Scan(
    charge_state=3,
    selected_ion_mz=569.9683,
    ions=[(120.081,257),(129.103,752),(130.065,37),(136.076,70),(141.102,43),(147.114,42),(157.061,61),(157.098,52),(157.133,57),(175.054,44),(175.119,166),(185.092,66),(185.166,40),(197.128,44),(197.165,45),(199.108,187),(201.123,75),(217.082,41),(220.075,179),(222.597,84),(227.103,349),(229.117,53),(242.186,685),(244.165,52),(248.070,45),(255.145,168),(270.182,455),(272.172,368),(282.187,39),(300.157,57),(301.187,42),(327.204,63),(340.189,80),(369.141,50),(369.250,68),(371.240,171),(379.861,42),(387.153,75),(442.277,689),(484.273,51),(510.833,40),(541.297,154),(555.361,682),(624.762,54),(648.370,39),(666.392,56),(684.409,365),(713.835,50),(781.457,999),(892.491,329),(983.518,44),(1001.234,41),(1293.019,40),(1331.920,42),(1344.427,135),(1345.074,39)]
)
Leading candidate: [Carbamidomethyl]-VLVDGPSSDPELAVPR
Confidence in the match: 90%
PTMs: carbamidomethylation on the N-terminus | Elemental formula: C74H122N20O26 | Mass error: -0.5 ppm | Share of listed intensity explained: 74% | Backbone bonds with an ion: 13 of 15 | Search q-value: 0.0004 | Protein match: Large ribosomal subunit protein eL14 domain-containing protein (BJF96_g8771, A0A2J8E1S0) | Taxon: Verticillium dahliae
Ion assignments: 129.103 is a(1), 157.098 is b(1), 175.119 is y(1), 185.092 is internal PS, 197.128 is internal VP, 199.108 is internal PE-CO, 227.103 is internal PE, 242.186 is a(2), 255.145 is y(2)-NH3, 270.182 is b(2), 272.172 is y(2), 340.189 is internal PEL, 369.250 is b(3), 371.240 is y(3), 387.153 is internal PSSD, 442.277 is y(4), 484.273 is b(4), 541.297 is b(5), 555.361 is y(5), 666.392 is y(6)-H2O, 684.409 is y(6), 781.457 is y(7), 983.518 is y(9)

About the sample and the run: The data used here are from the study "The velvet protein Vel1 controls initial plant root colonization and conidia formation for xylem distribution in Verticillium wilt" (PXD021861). The sample is from Verticillium dahliae JR2. Experimental condition: strain: JR2; material: mycelium; medium: potato dextrose medium; time: 72 h growth; extract: GFP-Trap affinity pull-down. Peptides were produced with trypsin as the protease. MS used: Q Exactive HF. Peaks come from MaxQuant's processed lists, in which most multiply charged fragments are given as 1+.